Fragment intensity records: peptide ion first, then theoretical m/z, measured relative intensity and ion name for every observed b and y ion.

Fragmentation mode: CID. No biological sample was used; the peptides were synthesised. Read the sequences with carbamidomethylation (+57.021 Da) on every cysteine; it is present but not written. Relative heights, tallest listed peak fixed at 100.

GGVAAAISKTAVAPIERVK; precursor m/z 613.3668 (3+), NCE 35
285.156 4 b4
356.193 5 b5
371.235 21 y6 2+
402.282 3 y3
406.753 11 y7 2+
427.230 6 b6
428.748 3 b10 2+
456.287 4 y8 2+
464.267 3 b11 2+
491.806 2 y9 2+
513.801 6 b12 2+
531.325 8 y4
540.314 10 b7
542.330 5 y10 2+
549.319 5 b13 2+
597.846 2 b14 2+
627.346 3 b8
644.409 7 y5
649.893 10 y12 2+
654.388 1 b15 2+
706.435 21 y13 2+
718.909 1 b16 2+
741.462 85 y6
755.441 3 b9
777.472 100 y15 2+
796.960 6 b17 2+
812.499 16 y7
846.494 7 b18 2+
856.489 5 b10
891.036 2 y18 2+
911.567 5 y8
927.526 8 b11
982.604 3 y9
1026.594 6 b12
1083.652 2 y10
1097.631 10 b13

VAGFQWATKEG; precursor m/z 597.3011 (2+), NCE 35
171.113 1 b2
205.082 4 y2
228.134 1 b3
333.177 11 y3
375.203 3 b4
410.203 2 y7 2+
434.225 10 y4
483.738 5 y8 2+
495.264 5 b9 2+
503.261 18 b5
505.262 11 y5
512.248 8 y9 2+
547.767 6 y10 2+
559.785 100 b10 2+
689.341 7 b6
691.341 15 y6
760.378 10 b7
819.400 9 y7
861.425 10 b8
966.468 3 y8
989.520 22 b9
1023.489 16 y9
1094.526 2 y10

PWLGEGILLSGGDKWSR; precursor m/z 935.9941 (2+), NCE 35
284.139 15 b2
397.223 15 b3
448.230 11 y3
454.245 6 b4
559.801 3 y10 2+
576.325 53 y4
583.287 24 b5
640.309 10 b6
644.854 3 y12 2+
691.352 4 y5
709.375 5 y13 2+
737.886 20 y14 2+
748.374 12 y6
753.393 23 b7
794.428 55 y15 2+
805.395 41 y7
848.938 13 b16 2+
866.477 28 b8
887.468 22 y16 2+
892.427 100 y8
979.561 17 b9
1005.511 71 y9
1066.593 9 b10
1118.595 86 y10
1123.615 2 b11
1180.636 2 b12
1231.679 10 y11
1288.701 54 y12
1295.663 22 b13
1417.743 9 y13
1423.758 6 b14
1474.765 34 y14
1587.849 18 y15
1609.837 3 b15
1696.869 1 b16

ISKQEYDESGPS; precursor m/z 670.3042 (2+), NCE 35
201.123 2 b2
203.103 22 y2
260.124 18 y3
329.218 13 b3
347.156 26 y4
457.277 24 b4
476.199 18 y5
540.746 2 b9 2+
569.257 9 b10 2+
570.246 10 y10 2+
586.320 52 b5
591.226 53 y6
613.762 11 y11 2+
617.783 19 b11 2+
749.383 100 b6
754.289 73 y7
864.410 65 b7
883.332 20 y8
993.452 76 b8
1011.390 26 y9
1080.484 60 b9
1137.506 97 b10
1139.485 29 y10
1226.517 14 y11

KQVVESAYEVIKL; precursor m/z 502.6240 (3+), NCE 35
260.197 11 y2
292.674 3 b5 2+
301.200 1 y5 2+
356.229 7 b3
371.708 19 b7 2+
373.281 7 y3
382.731 11 y6 2+
418.250 1 y7 2+
453.240 22 b8 2+
455.298 3 b4
461.766 2 y8 2+
472.349 9 y4
517.761 6 b9 2+
567.295 21 b10 2+
584.340 3 b5
601.392 10 y5
623.838 51 b11 2+
625.356 6 y11 2+
671.372 2 b6
687.885 100 b12 2+
689.385 5 y12 2+
742.409 9 b7
764.455 7 y6
905.473 3 b8
1133.584 4 b10
1246.668 13 b11

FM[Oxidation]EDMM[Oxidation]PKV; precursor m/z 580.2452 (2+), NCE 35
246.181 3 y2
295.111 27 b2
311.159 7 y5 2+
343.234 29 y3
424.154 11 b3
433.193 82 y7 2+
490.269 15 y4
506.711 23 y8 2+
521.706 9 b8 2+
539.181 20 b4
621.310 21 y5
670.221 7 b5
736.337 22 y6
817.257 25 b6
865.379 100 y7
914.309 1 b7
1012.415 3 y8